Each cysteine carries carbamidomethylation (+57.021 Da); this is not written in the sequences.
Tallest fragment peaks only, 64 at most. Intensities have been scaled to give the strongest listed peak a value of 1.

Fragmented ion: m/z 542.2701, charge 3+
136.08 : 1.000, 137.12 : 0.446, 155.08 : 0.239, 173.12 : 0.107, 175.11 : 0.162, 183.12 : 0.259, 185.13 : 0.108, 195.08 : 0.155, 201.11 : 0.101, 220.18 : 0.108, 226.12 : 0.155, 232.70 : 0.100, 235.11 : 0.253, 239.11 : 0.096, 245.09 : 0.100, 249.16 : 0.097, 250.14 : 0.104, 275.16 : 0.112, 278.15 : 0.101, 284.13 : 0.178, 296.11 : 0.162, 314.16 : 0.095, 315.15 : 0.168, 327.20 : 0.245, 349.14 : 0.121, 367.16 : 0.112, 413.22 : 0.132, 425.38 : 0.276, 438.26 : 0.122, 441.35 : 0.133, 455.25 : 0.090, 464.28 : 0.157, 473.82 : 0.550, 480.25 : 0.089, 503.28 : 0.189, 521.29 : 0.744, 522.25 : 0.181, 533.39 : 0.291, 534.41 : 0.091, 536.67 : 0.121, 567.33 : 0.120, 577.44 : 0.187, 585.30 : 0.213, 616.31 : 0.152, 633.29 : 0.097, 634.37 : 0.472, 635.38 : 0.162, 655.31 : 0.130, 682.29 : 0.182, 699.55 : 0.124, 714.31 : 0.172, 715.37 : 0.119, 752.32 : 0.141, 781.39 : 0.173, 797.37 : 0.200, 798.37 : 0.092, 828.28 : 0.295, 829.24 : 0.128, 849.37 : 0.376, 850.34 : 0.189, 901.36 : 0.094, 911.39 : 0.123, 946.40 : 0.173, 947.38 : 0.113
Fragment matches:
155.08 → y1 +K(+8.01)
226.12 → y2 +A
327.20 → y3 +T
464.28 → y4 +H
521.29 → y5 +G
634.37 → y6 +L
797.37 → y7 +Y
911.39 → y8 +N
284.13 → b2 +M(+15.99)K(+8.01)
413.22 → b3 +E
585.30 → b5 +TA
714.31 → b6 +E
828.28 → b7 +N
503.28 → y5-H2O
616.31 → y6-H2O
136.08 → Imm-Y
522.25 → y5 iso1
635.38 → y6 iso1
798.37 → y7 iso1
829.24 → b7 iso1
Ranking:
#1 M(+15.99)K(+8.01)ETAENYLGHTAK(+8.01): high
Formula: C56[13C]12H109N15[15N]4O24S
Explained intensity: 43%
From protein: Stress-70 protein, mitochondrial (HSPA9, P38646)
Residues: 174-187
Protein's organism: Homo sapiens
Order taken from the database: M1-K2, T4-A5

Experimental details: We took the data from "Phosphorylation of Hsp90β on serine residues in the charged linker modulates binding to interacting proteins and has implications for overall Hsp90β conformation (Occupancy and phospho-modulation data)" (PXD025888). The sample was obtained from Homo sapiens. For these measurements the instrument was Orbitrap Fusion. Low-resolution MS/MS; allow 0.5 m/z on fragment masses.